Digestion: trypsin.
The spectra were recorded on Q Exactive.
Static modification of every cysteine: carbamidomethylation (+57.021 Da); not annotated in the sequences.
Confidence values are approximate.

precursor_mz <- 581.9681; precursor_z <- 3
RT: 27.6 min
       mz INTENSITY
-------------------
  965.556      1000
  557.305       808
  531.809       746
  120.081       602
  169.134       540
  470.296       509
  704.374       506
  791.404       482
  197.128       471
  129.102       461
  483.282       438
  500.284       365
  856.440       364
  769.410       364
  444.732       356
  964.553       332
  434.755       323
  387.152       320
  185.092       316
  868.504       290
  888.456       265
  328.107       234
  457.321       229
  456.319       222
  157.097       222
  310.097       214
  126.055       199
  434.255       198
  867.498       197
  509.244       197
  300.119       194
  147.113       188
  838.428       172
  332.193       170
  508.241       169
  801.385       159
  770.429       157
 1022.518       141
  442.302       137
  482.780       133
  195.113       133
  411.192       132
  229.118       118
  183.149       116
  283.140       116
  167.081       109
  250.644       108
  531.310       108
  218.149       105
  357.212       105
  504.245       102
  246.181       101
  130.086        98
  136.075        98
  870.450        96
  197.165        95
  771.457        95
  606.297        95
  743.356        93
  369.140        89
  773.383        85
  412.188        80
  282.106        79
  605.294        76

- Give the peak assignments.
  147.113 (y1 +K), 218.149 (y2 +A), 332.193 (y3 +N), 500.284 (y5 +PA), 250.644 (y5 2+), 557.305 (y6 +G), 704.374 (y7 +F), 791.404 (y8 +S), 888.456 (y9 +P), 444.732 (y9 2+), 357.212 (b3 +KVE), 470.296 (b4 +I), 769.410 (b7 +PSD), 856.440 (b8 +S), 129.102 (y1-H2O), 130.086 (y1-NH3), 870.450 (y9-H2O), 838.428 (b8-H2O), 1022.518 (b10-H2O), 442.302 (a4), 282.106 (int. PSD-H2O), 283.140 (int. PAN), 300.119 (int. PSD), 387.152 (int. PSDS), 120.081 (imm(F))

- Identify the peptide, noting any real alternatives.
  KVEIPSDSPSFGPANAK
P(correct): 0.99
Also possible: none

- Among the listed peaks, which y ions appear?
  y1, y2, y3, y5, y6, y7, y8 and y9.

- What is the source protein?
  DSBA-like thioredoxin domain protein (MXAN_3206, Q1D7G6), residues 161 to 177.

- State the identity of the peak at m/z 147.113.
  At m/z 147.113: y1, corresponding to the last residue (K), charge 1+.